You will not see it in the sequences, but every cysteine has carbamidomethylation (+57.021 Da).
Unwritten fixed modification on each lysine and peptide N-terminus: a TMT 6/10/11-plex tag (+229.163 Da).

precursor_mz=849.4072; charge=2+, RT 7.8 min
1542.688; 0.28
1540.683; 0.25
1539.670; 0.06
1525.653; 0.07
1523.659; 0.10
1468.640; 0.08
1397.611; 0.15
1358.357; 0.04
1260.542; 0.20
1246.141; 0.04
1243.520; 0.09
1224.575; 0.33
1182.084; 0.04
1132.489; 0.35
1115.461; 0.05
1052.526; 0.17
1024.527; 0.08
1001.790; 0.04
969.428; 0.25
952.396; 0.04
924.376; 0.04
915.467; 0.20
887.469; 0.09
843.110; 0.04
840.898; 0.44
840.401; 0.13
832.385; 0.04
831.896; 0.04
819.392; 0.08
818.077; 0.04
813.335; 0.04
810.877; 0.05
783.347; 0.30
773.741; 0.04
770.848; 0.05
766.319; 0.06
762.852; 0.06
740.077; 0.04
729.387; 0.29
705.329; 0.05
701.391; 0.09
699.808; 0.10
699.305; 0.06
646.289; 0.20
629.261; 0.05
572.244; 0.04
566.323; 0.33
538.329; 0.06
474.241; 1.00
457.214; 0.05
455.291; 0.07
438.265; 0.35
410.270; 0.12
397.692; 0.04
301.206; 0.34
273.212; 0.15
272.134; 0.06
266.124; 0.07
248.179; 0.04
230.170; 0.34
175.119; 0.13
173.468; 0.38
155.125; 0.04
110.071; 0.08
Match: AHQYWHGDGQNR (99%)
PTMs: only the fixed ones | Formula: C71[13C]4H105N24[15N]O21 | Calculated monoisotopic mass: 1696.8021 Da | Mass error: -1.3 ppm | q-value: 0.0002 | Organism: Chaetomium thermophilum | Residues whose order the peaks leave open: G7-D8, G9-Q10
Peak annotations:
1542.688; 0.28 ?
1540.683; 0.25 ?
1539.670; 0.06 ?
1525.653; 0.07 ?
1523.659; 0.10 ?
1468.640; 0.08 ?
1397.611; 0.15 y11
1358.357; 0.04 ?
1260.542; 0.20 y10
1246.141; 0.04 ?
1243.520; 0.09 y10-17
1224.575; 0.33 b8
1182.084; 0.04 ?
1132.489; 0.35 y9
1115.461; 0.05 y9-17
1052.526; 0.17 b6
1024.527; 0.08 a6
1001.790; 0.04 ?
969.428; 0.25 y8
952.396; 0.04 y8-17
924.376; 0.04 ?
915.467; 0.20 b5
887.469; 0.09 a5
843.110; 0.04 ?
840.898; 0.44 parent-17^2+
840.401; 0.13 parent-18^2+
832.385; 0.04 ?
831.896; 0.04 ?
819.392; 0.08 ?
818.077; 0.04 ?
813.335; 0.04 ?
810.877; 0.05 ?
783.347; 0.30 y7
773.741; 0.04 ?
770.848; 0.05 ?
766.319; 0.06 y7-17
762.852; 0.06 ?
740.077; 0.04 ?
729.387; 0.29 b4
705.329; 0.05 b10^2+
701.391; 0.09 a4
699.808; 0.10 y11^2+ iso1
699.305; 0.06 y11^2+
646.289; 0.20 y6
629.261; 0.05 y6-17
572.244; 0.04 y5-17
566.323; 0.33 b3
538.329; 0.06 a3
474.241; 1.00 y4
457.214; 0.05 y4-17
455.291; 0.07 ?
438.265; 0.35 b2
410.270; 0.12 a2
397.692; 0.04 ?
301.206; 0.34 b1
273.212; 0.15 a1
272.134; 0.06 y2-17
266.124; 0.07 int HQ
248.179; 0.04 ?
230.170; 0.34 intact tag
175.119; 0.13 y1
173.468; 0.38 ?
155.125; 0.04 ?
110.071; 0.08 imm(H)

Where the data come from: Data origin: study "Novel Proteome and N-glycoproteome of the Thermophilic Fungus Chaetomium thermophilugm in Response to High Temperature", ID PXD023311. The sample was obtained from Thermochaetoides thermophila. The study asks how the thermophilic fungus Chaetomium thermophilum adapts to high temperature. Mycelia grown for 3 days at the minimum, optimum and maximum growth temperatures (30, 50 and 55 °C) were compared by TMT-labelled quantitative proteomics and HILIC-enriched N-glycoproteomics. Recorded for this sample: strain: CGMCC 3.17990; material: mycelium; medium: CCM medium; time: 3 days growth; temperature: 30, 50 and 55 °C mixed in one TMT set; fraction: 3. Digestion was done with trypsin. Data were collected with HCD fragmentation on Q Exactive Plus.